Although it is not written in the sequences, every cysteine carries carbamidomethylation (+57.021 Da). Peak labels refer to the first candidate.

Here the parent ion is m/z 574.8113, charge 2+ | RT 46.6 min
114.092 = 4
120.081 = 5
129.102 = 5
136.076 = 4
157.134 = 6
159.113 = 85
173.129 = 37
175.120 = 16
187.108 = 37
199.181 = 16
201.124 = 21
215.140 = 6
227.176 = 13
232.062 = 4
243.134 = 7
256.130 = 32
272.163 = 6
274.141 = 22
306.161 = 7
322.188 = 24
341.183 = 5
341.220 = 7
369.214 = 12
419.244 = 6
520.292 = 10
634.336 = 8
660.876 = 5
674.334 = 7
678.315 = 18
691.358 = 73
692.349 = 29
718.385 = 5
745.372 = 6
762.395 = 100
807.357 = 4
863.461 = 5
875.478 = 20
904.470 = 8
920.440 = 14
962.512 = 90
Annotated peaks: {"175.120": "y1 +R", "306.161": "y2 +M", "419.244": "y3 +I", "520.292": "y4 +T", "634.336": "y5 +N", "691.358": "y6 +G", "762.395": "y7 +A", "875.478": "y8 +L", "962.512": "y9 +S", "187.108": "b2 +SV", "274.141": "b3 +S", "674.334": "y6-NH3", "745.372": "y7-NH3", "256.130": "b3-H2O", "369.214": "b4-H2O", "159.113": "a2", "173.129": "int(SL-CO)", "201.124": "int(SL)", "215.140": "int(TI)", "272.163": "int(SLA)"}
Best match: SVSLAGNTIMR
Conf.: 0.99
Mods: none
Precursor mass error: +5.3 ppm
Bond coverage: 9 of 10
Observed mass: 1147.608 Da
Order taken from the database: S1-V2

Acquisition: This sample is of Homo sapiens origin. The sample was digested using trypsin. Dissociation method: HCD.